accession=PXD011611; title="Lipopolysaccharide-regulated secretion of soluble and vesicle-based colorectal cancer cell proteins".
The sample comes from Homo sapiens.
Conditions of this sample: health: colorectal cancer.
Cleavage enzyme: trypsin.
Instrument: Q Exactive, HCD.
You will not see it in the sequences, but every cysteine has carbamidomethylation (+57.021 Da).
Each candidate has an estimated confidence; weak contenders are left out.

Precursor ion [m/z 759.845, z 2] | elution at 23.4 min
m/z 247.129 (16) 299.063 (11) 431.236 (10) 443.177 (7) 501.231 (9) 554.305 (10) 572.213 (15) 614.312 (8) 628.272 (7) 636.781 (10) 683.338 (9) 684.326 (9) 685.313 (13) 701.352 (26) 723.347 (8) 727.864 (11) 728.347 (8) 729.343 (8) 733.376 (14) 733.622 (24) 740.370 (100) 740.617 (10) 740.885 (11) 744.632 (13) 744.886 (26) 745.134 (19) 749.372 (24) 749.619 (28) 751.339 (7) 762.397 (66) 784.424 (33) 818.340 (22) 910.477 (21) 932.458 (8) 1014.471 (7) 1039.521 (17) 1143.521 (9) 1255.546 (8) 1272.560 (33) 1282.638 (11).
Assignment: VTKNEEPSEEEID
Estimated confidence: fairly high, 85%
Could also be: none found
Mods: none; Molecular formula: C62H99N15O29; Bond coverage: 4 of 12; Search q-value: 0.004; Protein: Nucleolar RNA helicase 2 (DDX21, Q9NR30); Location: 114-126; Neutral mass: 1517.675 Da; Peptide ends: one end was not made by the enzyme; Residues the ladder does not order: V1-E6, P7-E9, I12-D13
Assigned peaks: 1272.560: b11, 701.352: b6, 818.340: y7, 247.129: y2, 636.781: b11^2, 684.326: b6-NH3, 683.338: b6-H2O, 501.231: KNEE internal, 1143.521: b10, 1255.546: b11-NH3, 628.272: b11-NH3^2, 751.339: parent-NH3^2, 443.177: EEPS internal, 1014.471: b9